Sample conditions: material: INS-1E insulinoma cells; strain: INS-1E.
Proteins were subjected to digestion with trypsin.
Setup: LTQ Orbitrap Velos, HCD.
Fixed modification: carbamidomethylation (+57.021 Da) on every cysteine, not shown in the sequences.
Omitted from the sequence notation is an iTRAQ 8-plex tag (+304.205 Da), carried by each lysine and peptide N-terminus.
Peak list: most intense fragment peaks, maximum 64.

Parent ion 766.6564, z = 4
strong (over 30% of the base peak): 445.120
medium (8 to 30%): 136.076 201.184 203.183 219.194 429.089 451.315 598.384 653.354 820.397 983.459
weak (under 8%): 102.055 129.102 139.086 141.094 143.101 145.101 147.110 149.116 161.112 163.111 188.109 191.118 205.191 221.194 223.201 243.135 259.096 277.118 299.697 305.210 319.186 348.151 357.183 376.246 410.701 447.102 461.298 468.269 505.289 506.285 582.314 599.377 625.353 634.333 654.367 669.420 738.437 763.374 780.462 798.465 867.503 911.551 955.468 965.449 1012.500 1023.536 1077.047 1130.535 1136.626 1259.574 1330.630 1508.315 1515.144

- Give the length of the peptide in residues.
  18 residues long.

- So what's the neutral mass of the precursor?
  In daltons, 3062.596, from (m/z − 1.00728) × 4.

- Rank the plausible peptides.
  AEEEGYFEAFKNELEAFK, confident, 99%

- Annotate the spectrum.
  imm(E) 102.06, imm(Y) 136.08, internal EL 243.14, internal EE 259.10, internal FE 277.12, y2++ 299.70, whole tag 305.21, internal FEA 348.15, b1+ 376.25, y1+ 451.32, b2+ 505.29, b2+ 13C 506.29, y2+ 598.38, b3+ 634.33, y3+ 669.42, b4+ 763.37, y4-H2O+ 780.46, y4+ 798.47, b5+ 820.40, y9++ 867.50, y5+ 911.55, b11++ 955.47, b6-H2O+ 965.45, b6+ 983.46, b12++ 1012.50, b13++ 1077.05, b7+ 1130.54, y7-H2O+ 1136.63, b8+ 1259.57, b9+ 1330.63

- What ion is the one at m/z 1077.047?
  Peak at m/z 1077.047, assigned b13++: the first 13 residues (AEEEGYFEAFKNE), charge 2+.

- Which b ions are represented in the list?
  b1, b2, b3, b4, b5, b6, b7, b8, b9, b11, b12 and b13.

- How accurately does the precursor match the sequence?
  The theoretical value, m/z 766.6574, yields a relative error of -1.3 ppm.

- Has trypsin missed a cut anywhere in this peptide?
  Missed after K11; count 1.